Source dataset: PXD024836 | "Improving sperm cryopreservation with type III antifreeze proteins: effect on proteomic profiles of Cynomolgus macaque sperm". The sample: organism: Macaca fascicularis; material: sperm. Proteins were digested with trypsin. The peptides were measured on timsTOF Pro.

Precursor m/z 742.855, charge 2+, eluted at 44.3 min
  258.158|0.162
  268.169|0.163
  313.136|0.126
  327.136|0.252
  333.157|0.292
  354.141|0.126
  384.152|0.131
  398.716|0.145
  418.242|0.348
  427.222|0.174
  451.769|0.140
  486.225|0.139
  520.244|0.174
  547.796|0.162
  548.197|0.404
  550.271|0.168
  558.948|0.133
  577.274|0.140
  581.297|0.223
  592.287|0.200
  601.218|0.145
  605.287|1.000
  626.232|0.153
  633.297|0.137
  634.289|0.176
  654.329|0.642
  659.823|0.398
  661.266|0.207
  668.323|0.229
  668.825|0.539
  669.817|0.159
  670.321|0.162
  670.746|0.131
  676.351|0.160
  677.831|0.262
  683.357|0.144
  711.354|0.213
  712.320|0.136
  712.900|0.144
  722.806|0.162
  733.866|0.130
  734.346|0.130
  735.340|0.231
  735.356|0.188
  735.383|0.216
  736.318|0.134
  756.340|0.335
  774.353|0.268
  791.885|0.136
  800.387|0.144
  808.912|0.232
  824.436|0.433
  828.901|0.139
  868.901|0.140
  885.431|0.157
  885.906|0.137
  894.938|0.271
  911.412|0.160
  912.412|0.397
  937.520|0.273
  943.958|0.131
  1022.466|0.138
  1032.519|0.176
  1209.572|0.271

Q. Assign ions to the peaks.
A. 548.197 is y4, 661.266 is y5 +L, 774.353 is y6 +L, 911.412 is y7 +H, 520.244 is y8++ +Q, 1209.572 is y10 +GL, 605.287 is y10++, 333.157 is b3 +FQG, 711.354 is b6 +LQH, 824.436 is b7 +L, 937.520 is b8 +L, 668.323 is b11++ +C[+57.0215]TH, 756.340 is y6-H2O, 1022.466 is y8-NH3, 659.823 is b11-NH3++, 683.357 is a6, 733.866 is precursor-H2O++, 734.346 is precursor-NH3++

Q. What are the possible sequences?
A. FQGLQHLLC[+57.0215]THM
Confidence: almost certain, 99%
Other contenders: nothing close

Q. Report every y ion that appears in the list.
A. y4, y5, y6, y7, y8 and y10.

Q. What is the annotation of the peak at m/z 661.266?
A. The peak at m/z 661.266 is the ion y5, which here means the last 5 residues (LCTHM), charge 1+.

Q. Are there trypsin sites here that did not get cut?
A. Zero.

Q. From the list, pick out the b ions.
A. b3, b6, b7, b8 and b11.